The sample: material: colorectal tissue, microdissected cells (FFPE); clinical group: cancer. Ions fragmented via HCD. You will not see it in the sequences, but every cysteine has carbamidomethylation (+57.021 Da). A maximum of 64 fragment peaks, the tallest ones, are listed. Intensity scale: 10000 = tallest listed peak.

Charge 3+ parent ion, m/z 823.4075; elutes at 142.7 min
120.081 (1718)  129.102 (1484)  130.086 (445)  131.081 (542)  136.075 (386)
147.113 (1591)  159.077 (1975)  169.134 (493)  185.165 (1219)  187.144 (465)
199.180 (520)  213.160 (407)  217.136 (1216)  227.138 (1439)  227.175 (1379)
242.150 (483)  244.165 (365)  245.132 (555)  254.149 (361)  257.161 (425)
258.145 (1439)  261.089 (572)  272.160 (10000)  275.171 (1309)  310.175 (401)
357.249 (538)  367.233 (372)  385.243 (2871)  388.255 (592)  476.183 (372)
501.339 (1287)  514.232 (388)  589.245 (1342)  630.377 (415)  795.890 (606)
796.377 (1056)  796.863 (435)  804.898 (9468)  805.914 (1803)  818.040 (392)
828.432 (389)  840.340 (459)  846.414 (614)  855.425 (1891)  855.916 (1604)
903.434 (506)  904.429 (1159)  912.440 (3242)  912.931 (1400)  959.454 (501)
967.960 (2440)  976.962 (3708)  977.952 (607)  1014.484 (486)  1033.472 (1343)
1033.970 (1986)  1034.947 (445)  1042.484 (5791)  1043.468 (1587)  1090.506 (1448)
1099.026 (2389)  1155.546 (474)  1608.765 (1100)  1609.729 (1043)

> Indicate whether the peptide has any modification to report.
No.

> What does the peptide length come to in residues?
The peptide has 22 residues.

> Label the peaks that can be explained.
147.11	y1 +K
275.17	y2 +Q
388.26	y3 +L
501.34	y4 +L
630.38	y5 +E
804.90	y14++
855.43	y15++ +T
912.44	y16++ +N
976.96	y17++ +E
1042.48	y18++ +M
1099.03	y19++ +L
159.08	b2 +SA
272.16	b3 +I
385.24	b4 +L
1014.48	b10
129.10	y1-H2O
130.09	y1-NH3
257.16	y2-H2O
258.15	y2-NH3
795.89	y14-H2O++
796.38	y14-NH3++
846.41	y15-H2O++
903.43	y16-H2O++
967.96	y17-H2O++
1033.47	y18-H2O++
1033.97	y18-NH3++
1090.51	y19-NH3++
254.15	b3-H2O
367.23	b4-H2O
131.08	a2
244.17	a3
357.25	a4
199.18	IL-CO internal
217.14	LM-CO internal
227.18	IL internal
242.15	LQ internal
245.13	LM internal
261.09	ME internal
476.18	MENT internal

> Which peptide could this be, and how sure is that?
#1 SAILMENTPGSENHEDIELLQK	0.99